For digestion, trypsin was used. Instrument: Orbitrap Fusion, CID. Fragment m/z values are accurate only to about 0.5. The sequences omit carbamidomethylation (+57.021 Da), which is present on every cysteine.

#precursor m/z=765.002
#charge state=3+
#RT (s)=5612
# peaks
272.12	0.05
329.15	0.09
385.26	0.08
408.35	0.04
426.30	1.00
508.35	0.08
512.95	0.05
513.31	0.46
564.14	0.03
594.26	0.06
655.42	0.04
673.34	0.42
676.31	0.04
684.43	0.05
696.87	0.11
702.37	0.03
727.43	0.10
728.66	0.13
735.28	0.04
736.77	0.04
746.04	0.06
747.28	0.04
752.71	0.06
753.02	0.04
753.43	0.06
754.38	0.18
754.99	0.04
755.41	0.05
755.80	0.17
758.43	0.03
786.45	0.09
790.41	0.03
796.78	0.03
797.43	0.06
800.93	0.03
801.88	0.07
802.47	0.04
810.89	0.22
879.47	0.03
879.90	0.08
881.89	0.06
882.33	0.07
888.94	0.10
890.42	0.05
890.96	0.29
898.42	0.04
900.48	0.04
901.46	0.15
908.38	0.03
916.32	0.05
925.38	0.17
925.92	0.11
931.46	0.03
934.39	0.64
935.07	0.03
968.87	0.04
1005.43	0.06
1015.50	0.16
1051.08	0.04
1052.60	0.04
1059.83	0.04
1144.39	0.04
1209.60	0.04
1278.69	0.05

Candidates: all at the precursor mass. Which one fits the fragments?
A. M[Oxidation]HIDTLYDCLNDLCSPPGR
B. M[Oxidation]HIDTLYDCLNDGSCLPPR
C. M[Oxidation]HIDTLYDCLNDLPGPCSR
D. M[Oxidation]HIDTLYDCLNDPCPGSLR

Option A. Matched b and y ion counts: 19 for A, 15 for B, 16 for C and 16 for D.

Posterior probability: 0.99
Fragment matches: 426.30 is y4 | 934.39 is b15++ | 513.31 is y5 | 673.34 is y6 | 890.96 is y15++ or b14++ | 810.89 is b13++ | 754.38 is b12++ | 925.38 is b15-H2O++ | 1015.50 is y9 | 901.46 is y8 | 696.87 is b11++ | 727.43 is b6 | 786.45 is y7 | 329.15 is y3 | 508.35 is y9++ | 1005.43 is b8 | 890.42 is b7 | 1278.69 is b10 | 408.35 is y4-H2O | 655.42 is y6-H2O | 702.37 is y12++